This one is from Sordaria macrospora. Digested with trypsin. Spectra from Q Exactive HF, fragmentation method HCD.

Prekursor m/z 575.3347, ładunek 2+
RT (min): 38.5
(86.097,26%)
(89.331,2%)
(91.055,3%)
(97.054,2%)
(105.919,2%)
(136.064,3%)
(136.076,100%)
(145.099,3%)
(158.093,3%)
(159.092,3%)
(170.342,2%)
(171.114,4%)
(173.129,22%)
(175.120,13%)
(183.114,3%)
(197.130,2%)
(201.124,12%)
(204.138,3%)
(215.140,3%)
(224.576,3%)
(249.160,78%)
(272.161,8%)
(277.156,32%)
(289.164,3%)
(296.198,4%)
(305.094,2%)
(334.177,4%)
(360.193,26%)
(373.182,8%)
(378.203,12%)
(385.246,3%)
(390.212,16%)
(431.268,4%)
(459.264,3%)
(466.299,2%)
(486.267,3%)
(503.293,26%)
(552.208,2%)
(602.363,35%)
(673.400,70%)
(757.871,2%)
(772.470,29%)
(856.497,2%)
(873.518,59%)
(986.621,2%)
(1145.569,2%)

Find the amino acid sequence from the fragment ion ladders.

Precursor (2+) at m/z 575.3347: neutral mass 1148.655 Da.

y series read C-terminus first; origin at water plus a proton (19.018):
y1 175.120: +156.102 = R
y2 289.164: +114.044 = N
y3 390.212: +101.048 = T
y4 503.293: +113.081 = L/I
y5 602.363: +99.070 = V
y6 673.400: +71.037 = A
y7 772.470: +99.070 = V
y8 873.518: +101.048 = T
Delta mass, final y ion to intact peptide (MH+): 276.14 = a gap consistent with L/I + Y

b series read N-terminus first; origin at a proton (1.007):
b2 277.156: +276.149 = a gap consistent with L/I + Y
b3 378.203: +101.047 = T

Together the steps give {276.149}TVAVLTNR, with each open stretch written as its mass. Mass does not tell L from I, so L stands for either.

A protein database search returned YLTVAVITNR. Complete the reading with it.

The gap of 276.149 is YL, calculated 276.147.
The peptide's calculated mass is 1148.655 Da.

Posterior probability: 99%
Annotated peaks:
Y immonium	136.076
a2	249.160
y6	673.400
y8	873.518
y5	602.363
b2	277.156
y7	772.470
y4	503.293
L/I immonium	86.097
b3-H2O	360.193
int. TV-CO	173.129
y3	390.212
y1	175.120
int. TV	201.124
b3	378.203
int. TVA	272.161
y3-NH3	373.182
int. VA	171.114
int. TV-H2O	183.114
y1-NH3	158.093
y4-NH3	486.267
y2	289.164
b4-H2O	459.264
int. LT	215.140
int. LTVA	385.246
int. LT-H2O	197.130
y8-NH3	856.497